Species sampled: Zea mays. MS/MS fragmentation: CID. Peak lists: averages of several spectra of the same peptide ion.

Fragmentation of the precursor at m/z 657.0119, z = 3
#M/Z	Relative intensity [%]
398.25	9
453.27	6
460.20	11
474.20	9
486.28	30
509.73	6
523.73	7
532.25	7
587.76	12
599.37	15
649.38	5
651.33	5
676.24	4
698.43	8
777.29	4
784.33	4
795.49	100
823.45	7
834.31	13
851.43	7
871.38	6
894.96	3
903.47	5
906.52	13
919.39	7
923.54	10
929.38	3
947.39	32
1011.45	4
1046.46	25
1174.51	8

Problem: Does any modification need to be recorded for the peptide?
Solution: Yes, it carries carbamidomethylation on C2.

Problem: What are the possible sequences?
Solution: YC(+57.02)TNHTGIVQPVLPLEK - high, 99%

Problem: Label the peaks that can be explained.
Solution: 398.25 is y_7^2+, 453.27 is y_8-H2O^2+, 474.20 is b_8^2+, 486.28 is y_4, 523.73 is b_9^2+, 587.76 is b_10^2+, 599.37 is y_5, 649.38 is PVLPLE internal, 651.33 is prec-NH3^3+, 676.24 is b_5, 698.43 is y_6, 777.29 is b_6, 795.49 is y_7, 823.45 is y_15^2+, 834.31 is b_7, 894.96 is y_16-NH3^2+, 903.47 is y_16^2+, 906.52 is y_8-NH3, 919.39 is a_8, 923.54 is y_8, 929.38 is b_8-H2O, 947.39 is b_8, 1046.46 is b_9, 1174.51 is b_10

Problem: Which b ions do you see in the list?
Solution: b5, b6, b7, b8, b9 and b10.